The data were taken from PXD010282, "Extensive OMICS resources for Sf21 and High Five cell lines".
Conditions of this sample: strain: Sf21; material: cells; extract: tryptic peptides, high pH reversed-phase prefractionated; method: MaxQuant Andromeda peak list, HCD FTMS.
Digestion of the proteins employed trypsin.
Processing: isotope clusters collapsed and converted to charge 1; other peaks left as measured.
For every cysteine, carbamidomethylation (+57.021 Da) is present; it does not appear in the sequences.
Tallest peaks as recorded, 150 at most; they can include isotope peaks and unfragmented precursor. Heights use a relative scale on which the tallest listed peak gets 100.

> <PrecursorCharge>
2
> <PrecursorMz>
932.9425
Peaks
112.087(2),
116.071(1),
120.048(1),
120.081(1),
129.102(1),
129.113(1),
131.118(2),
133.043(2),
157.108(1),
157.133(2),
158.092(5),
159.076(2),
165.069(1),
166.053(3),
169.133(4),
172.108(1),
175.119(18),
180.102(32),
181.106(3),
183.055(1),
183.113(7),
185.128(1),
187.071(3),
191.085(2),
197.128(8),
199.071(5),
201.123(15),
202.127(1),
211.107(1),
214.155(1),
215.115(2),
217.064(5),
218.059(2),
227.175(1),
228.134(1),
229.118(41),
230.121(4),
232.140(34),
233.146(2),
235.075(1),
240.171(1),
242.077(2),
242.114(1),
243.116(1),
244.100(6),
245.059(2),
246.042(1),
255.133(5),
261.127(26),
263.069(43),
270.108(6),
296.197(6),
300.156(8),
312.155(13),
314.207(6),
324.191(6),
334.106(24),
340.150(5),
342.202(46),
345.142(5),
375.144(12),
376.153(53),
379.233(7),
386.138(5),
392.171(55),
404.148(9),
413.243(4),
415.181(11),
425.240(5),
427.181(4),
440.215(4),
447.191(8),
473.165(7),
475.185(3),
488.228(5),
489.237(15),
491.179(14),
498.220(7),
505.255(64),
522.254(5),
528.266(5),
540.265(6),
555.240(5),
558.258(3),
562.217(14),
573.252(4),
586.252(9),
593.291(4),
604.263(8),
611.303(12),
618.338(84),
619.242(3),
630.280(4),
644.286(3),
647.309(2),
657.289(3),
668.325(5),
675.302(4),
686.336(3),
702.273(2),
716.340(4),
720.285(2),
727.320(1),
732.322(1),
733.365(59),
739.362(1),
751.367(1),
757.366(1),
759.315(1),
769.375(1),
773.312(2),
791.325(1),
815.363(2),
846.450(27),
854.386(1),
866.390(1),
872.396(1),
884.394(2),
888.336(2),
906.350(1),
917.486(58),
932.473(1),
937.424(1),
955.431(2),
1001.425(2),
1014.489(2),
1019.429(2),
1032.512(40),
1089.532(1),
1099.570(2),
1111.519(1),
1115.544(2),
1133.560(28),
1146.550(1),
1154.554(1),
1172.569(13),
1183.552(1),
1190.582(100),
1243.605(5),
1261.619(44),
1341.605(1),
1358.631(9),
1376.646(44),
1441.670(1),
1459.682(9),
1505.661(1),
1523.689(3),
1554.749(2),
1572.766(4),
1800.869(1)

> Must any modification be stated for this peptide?
Yes, the following: oxidation on M4.

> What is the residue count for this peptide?
Length: 17 residues.

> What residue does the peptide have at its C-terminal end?
Arginine (R)

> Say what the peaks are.
imm(R-NH3) 112.087; imm(R) 129.113; imm(C(cam)) 133.043; y1-H2O 157.108; int AI-CO 157.133; y1-NH3 158.092; int GT 159.076; y1 175.119; int AI 185.128; int DA 187.071; a2 201.123; a2 isotope 202.127; b2-H2O 211.107; y2-NH3 215.115; int CG 218.059; int IL 227.175; b2 229.118; b2 isotope 230.121; y2 232.140; y2 isotope 233.146; int M[Oxidation]D-CO 235.075; int LM[Oxidation] 261.127; int M[Oxidation]D 263.069; int DAI 300.156; a3 314.207; b3-H2O 324.191; int M[Oxidation]DA 334.106; b3 342.202; int DAGT 345.142; y3-NH3 375.144; int DLM[Oxidation] 376.153; y3 392.171; int DAID 415.181; b4-CH4SO 425.240; int LM[Oxidation]DA 447.191; y4-NH3 488.228; b4 489.237; int DLM[Oxidation]D 491.179; y4 505.255; b5-CH4SO 540.265; b5-H2O 586.252; b5 604.263; b6-CH4SO 611.303; y5 618.338; a6 647.309; b6-H2O 657.289; b7-CH4SO 668.325; b6 675.302; y6-NH3 716.340; b7 732.322; y6 733.365; b8-CH4SO 769.375; b8-H2O 815.363; y7 846.450; b9-CH4SO 884.394; y8 917.486; b10-CH4SO 955.431; b10-H2O 1001.425; b10 1019.429; y9 1032.512; y10-H2O 1115.544; y10 1133.560; y11-H2O 1172.569; b12-CH4SO 1183.552; y11 1190.582; y12-H2O 1243.605; y12 1261.619; y13-H2O 1358.631; y13 1376.646; y14-CH4SO 1459.682; y14-H2O 1505.661; y14 1523.689; y15-CH4SO 1572.766

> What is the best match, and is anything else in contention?
LDLM[Oxidation]DAGTDAIDILCGR 0.99

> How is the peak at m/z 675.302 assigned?
Identity of m/z 675.302: b6 - the first 6 residues (LDLMDA), charge 1+.

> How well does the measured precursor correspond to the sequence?
That is an error of -0.1 ppm, since the calculated m/z is 932.9426.

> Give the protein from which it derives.
dynamin GTPase (LOC118263432, A0A9R0EG56, Spodoptera frugiperda), residues 217 to 233 (not unique: other genes encoding it, 1).